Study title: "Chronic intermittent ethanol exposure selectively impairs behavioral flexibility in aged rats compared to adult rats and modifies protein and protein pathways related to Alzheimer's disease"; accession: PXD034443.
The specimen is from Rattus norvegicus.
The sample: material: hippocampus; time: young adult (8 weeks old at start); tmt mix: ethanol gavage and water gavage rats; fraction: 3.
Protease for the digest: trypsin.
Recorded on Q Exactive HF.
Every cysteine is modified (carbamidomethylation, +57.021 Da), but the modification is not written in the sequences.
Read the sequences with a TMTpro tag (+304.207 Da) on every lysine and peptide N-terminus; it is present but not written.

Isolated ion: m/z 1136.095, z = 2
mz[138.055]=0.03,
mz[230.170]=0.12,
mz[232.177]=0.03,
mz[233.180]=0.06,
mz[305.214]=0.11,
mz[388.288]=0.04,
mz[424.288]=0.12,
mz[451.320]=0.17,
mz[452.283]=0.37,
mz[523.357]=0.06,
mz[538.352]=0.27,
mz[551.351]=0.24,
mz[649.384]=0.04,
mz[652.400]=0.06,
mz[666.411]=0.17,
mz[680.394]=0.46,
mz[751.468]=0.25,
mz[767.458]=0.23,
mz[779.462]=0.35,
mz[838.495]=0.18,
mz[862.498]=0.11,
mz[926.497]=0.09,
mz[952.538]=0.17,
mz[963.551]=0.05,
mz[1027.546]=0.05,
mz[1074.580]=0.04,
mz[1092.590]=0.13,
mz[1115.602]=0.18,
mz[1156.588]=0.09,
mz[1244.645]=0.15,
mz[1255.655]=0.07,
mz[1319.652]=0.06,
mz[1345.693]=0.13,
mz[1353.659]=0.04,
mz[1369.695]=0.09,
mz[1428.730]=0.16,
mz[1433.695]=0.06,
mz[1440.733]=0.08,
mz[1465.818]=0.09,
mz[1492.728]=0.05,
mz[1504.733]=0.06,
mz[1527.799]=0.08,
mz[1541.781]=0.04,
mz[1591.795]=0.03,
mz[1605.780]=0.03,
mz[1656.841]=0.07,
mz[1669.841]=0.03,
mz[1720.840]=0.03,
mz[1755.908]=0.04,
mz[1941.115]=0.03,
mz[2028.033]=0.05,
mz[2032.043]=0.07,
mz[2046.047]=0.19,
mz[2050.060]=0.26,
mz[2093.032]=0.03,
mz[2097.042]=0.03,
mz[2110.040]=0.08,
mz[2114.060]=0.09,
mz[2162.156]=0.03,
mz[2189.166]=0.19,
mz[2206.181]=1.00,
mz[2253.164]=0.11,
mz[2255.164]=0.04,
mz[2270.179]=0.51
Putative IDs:
#1 FVEVM(ox)TEYNATQSK, probability 99%
Chemical formula: C88[13C]14H161N19[15N]4O32S; Monoisotopic mass: 2270.1750 Da; Share of listed intensity explained: 63%; Bond coverage: 13 of 13; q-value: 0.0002; Source protein: Syntaxin-1B (Stx1b, P61265); Location: 126-139; Precursor neutral mass: 2270.175 Da
Explained peaks:
451.320: y1
538.352: y2
666.411: y3
767.458: y4
838.495: y5
952.538: y6
1115.602: y7
1244.645: y8
1345.693: y9
1492.728: y10
1591.795: y11
1720.840: y12
452.283: b1
551.351: b2
680.394: b3
779.462: b4
926.497: b5
1027.546: b6
1156.588: b7
1319.652: b8
1433.695: b9
1504.733: b10
1605.780: b11
649.384: y3-17
1428.730: y10-64
1527.799: y11-64
1656.841: y12-64
1755.908: y13-64
862.498: b5-64
963.551: b6-64
1092.590: b7-64
1255.655: b8-64
1369.695: b9-64
1440.733: b10-64
1541.781: b11-64
1669.841: b12-64
424.288: a1
523.357: a2
652.400: a3
751.468: a4
305.214: intact tag